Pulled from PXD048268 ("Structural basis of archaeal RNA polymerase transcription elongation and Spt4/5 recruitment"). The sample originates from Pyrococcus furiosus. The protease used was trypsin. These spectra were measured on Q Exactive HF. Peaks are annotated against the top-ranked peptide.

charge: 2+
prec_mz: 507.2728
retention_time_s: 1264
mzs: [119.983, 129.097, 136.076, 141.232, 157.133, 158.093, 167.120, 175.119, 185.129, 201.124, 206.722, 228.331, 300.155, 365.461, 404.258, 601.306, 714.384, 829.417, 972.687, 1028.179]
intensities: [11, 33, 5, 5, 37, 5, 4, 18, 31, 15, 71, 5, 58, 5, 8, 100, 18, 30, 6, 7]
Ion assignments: 601.306 is y5 | 300.155 is b3 | 157.133 is a2 | 185.129 is b2 | 829.417 is y7 | 714.384 is y6 | 175.119 is y1 | 158.093 is y1-NH3 | 167.120 is b2-H2O
Assignment: LADIPNTNR
Match probability: 99%
Elemental formula: C42H72N14O15; Backbone bonds with an ion: 4 of 8; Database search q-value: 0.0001; Source protein: Orotidine 5'-phosphate decarboxylase (pyrF, Q8U1U1); Residues: 60-68; Protein's organism: Pyrococcus furiosus; Precursor neutral mass: 1012.531 Da